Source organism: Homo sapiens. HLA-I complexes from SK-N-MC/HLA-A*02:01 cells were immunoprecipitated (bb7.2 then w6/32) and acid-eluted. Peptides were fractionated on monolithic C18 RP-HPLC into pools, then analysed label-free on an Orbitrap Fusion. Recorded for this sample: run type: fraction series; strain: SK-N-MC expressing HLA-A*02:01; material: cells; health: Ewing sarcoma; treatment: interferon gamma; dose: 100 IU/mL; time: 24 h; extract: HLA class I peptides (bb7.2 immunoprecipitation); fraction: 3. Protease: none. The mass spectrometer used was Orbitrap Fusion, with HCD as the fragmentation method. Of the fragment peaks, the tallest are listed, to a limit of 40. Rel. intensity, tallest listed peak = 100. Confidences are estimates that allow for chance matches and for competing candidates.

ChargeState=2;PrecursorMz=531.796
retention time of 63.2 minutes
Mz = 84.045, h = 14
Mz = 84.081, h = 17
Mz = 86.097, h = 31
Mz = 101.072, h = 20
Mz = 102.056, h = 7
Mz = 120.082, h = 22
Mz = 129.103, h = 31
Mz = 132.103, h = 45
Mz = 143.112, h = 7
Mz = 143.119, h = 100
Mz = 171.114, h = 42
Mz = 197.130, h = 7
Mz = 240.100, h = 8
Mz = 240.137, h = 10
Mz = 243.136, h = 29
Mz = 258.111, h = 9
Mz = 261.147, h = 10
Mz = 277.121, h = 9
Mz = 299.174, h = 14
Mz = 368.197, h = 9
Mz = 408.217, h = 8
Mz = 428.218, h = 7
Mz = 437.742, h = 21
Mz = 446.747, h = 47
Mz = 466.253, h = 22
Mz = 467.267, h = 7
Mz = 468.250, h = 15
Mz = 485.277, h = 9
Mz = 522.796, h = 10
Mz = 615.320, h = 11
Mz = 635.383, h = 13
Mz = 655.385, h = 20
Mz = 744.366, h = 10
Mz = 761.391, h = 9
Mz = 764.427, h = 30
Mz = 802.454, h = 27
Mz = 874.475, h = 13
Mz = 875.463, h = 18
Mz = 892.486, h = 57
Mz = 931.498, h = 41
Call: AVQEKVFEL
Certainty: 0.99
Monoisotopic mass: 1061.5757 Da | Explained intensity: 86% | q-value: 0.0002 | Organism: Homo sapiens | Measured neutral mass: 1061.577 Da | Residues whose order the peaks leave open: A1-V2, K5-V6
Annotated peaks:
Mz = 84.045, h = 14, id = imm(E-H2O)
Mz = 84.081, h = 17, id = imm(K-NH3)
Mz = 86.097, h = 31, id = imm(L/I)
Mz = 101.072, h = 20, id = imm(Q)
Mz = 102.056, h = 7, id = imm(E)
Mz = 120.082, h = 22, id = imm(F)
Mz = 129.103, h = 31, id = ?
Mz = 132.103, h = 45, id = y1
Mz = 143.112, h = 7, id = ?
Mz = 143.119, h = 100, id = a2
Mz = 171.114, h = 42, id = b2
Mz = 197.130, h = 7, id = ?
Mz = 240.100, h = 8, id = QE-H2O internal
Mz = 240.137, h = 10, id = ?
Mz = 243.136, h = 29, id = y2-H2O
Mz = 258.111, h = 9, id = QE internal
Mz = 261.147, h = 10, id = y2
Mz = 277.121, h = 9, id = FE internal
Mz = 299.174, h = 14, id = b3
Mz = 368.197, h = 9, id = ?
Mz = 408.217, h = 8, id = y3
Mz = 428.218, h = 7, id = b4
Mz = 437.742, h = 21, id = y7-H2O++
Mz = 446.747, h = 47, id = y7++
Mz = 466.253, h = 22, id = b8++
Mz = 467.267, h = 7, id = ?
Mz = 468.250, h = 15, id = ?
Mz = 485.277, h = 9, id = VQEK internal
Mz = 522.796, h = 10, id = precursor-H2O++
Mz = 615.320, h = 11, id = ?
Mz = 635.383, h = 13, id = y5
Mz = 655.385, h = 20, id = b6
Mz = 744.366, h = 10, id = ?
Mz = 761.391, h = 9, id = ?
Mz = 764.427, h = 30, id = y6
Mz = 802.454, h = 27, id = b7
Mz = 874.475, h = 13, id = y7-H2O
Mz = 875.463, h = 18, id = y7-NH3
Mz = 892.486, h = 57, id = y7
Mz = 931.498, h = 41, id = b8